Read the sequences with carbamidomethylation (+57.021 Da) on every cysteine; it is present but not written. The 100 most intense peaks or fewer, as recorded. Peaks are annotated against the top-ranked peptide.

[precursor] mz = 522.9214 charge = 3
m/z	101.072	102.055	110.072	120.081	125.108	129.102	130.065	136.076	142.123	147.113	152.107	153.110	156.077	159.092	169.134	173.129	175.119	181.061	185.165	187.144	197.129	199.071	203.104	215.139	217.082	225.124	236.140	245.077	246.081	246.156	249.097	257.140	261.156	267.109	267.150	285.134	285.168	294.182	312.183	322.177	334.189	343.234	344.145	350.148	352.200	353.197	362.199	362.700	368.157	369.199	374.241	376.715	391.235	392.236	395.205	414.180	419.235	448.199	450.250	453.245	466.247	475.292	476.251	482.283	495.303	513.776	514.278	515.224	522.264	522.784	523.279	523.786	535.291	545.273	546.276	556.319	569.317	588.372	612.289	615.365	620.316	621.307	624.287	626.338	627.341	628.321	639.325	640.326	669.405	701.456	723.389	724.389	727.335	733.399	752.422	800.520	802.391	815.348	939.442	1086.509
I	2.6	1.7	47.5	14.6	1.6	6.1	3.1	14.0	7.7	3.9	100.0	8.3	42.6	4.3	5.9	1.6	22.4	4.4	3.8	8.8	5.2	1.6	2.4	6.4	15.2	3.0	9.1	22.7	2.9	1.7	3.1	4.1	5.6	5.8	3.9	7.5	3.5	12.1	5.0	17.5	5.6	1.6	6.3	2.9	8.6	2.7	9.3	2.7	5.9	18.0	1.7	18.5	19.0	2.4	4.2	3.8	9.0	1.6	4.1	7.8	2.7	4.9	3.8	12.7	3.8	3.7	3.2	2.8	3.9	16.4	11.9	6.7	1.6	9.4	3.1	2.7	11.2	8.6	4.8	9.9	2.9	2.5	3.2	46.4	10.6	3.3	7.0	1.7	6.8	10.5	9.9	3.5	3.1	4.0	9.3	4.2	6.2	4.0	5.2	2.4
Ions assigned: 156.077 y1; 352.200 y2; 453.245 y3; 639.325 y4; 802.391 y5; 939.442 y6; 1086.509 y7; 612.289 y8^2; 727.335 y10^2; 215.139 b2; 628.321 b5; 334.189 y2-H2O; 621.307 y4-H2O; 197.129 b2-H2O; 187.144 a2; 350.148 int. TEH-H2O; 368.157 int. TEH; 414.180 int. EHF; 448.199 int. FHY; 515.224 int. TEHF; 102.055 imm. E; 110.072 imm. H; 120.081 imm. F; 136.076 imm. Y; 159.092 imm. W; 640.326 y4 iso1
Call: LTEHFHYWTK[+68.0262]H (high, 90%)
Modified residues: crotonylation on K10 | Chemical formula: C76H99N19O18 | Calculated monoisotopic mass: 1565.7415 Da | Mass error: +0.5 ppm | Bonds covered: 10 of 10 | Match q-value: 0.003 | Protein: Formate dehydrogenase-O major subunit (fdoG, P32176) | Measured neutral mass: 1565.742 Da | Stretches of unproven order: none

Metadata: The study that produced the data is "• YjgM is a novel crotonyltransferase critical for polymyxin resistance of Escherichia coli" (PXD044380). Organism: Escherichia coli. The sample: material: whole-cell protein; genotype: wild type; extract: crotonyl-lysine peptide enrichment. The peptides come from proteins digested with trypsin. Data were collected with HCD fragmentation on Q Exactive.